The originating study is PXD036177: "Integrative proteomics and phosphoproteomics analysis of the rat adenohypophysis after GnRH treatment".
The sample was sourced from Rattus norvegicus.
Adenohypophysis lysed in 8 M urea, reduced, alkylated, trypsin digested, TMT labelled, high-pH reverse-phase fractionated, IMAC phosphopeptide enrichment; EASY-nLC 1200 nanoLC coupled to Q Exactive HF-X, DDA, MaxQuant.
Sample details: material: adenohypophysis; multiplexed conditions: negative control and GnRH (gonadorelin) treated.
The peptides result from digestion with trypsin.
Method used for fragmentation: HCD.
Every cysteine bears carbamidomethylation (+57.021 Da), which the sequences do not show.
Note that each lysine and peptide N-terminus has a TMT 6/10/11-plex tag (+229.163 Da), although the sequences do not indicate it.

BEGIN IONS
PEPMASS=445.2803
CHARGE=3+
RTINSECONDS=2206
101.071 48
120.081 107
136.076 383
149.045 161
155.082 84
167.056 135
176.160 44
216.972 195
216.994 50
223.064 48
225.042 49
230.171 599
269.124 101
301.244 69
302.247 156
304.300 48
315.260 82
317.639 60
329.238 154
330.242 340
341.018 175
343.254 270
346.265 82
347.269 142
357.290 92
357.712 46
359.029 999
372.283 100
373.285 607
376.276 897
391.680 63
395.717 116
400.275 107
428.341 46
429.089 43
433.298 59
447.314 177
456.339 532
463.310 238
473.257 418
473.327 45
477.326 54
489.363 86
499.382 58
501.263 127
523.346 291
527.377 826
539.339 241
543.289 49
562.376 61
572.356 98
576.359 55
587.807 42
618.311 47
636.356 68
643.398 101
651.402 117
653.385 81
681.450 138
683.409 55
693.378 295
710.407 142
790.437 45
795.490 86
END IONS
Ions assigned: 136.076 imm Y | 230.171 tag ion | 269.124 internal PGN | 315.260 a1 | 343.254 b1 | 376.276 y1 | 395.717 y5-NH3^2 | 428.341 a2 | 456.339 b2 | 499.382 a3 | 527.377 b3 | 539.339 y2 | 636.356 y3-NH3 | 653.385 y3 | 681.450 b5 | 693.378 y4-NH3 | 710.407 y4 | 790.437 y5-NH3 | 795.490 b6
Ranked matches:
* LLAPGNYK, firm, 99%
Mass error: +1.5 ppm | Cleavages seen: 7 of 7 | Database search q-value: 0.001 | From protein: Carboxypeptidase E (Cpe, A0ABZ3NNB1) | Species: Rattus norvegicus | Neutral mass: 1332.819 Da | Residues the ladder does not order: none